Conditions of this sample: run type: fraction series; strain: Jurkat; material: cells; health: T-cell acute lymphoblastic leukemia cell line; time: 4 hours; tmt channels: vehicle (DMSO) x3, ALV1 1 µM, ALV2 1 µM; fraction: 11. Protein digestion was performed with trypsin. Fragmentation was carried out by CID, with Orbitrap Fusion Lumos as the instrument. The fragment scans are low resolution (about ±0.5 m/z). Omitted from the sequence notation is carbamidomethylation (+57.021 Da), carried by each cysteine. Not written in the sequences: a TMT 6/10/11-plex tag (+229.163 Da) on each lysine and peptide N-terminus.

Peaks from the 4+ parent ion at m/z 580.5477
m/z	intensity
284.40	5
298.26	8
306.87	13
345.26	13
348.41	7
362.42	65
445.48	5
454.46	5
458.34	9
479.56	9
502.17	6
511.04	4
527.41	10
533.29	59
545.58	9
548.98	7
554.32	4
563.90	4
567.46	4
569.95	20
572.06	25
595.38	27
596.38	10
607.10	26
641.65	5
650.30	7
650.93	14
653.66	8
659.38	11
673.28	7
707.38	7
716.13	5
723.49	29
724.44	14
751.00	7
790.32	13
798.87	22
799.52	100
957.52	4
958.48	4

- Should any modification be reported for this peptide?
  Modifications to report: none.

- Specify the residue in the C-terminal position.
  R = arginine.

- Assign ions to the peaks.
  b3++ (298.26), b1 (345.26), b4++ or y6++ (362.42), b6++ (454.46), b2 (458.34), y8++ (479.56), b7++ (511.04), y15+++ or b13+++ (533.29), b8++ (554.32), a3 (567.46), b3 (595.38), b3 13C (596.38), y11++ (607.10), y12++ (650.30), y18+++ (659.38), b4 or y6 (723.49), y15++ or b13++ (798.87), y8 (957.52)

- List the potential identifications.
  DLHQPSLSPASPHSQGFER
Reliability: 0.99

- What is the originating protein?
  Oxysterol-binding protein-related protein 8 (OSBPL8, Q9BZF1), residues 58 to 76.

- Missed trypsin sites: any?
  No missed sites.

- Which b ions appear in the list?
  b1, b2, b3, b6, b7 and b8.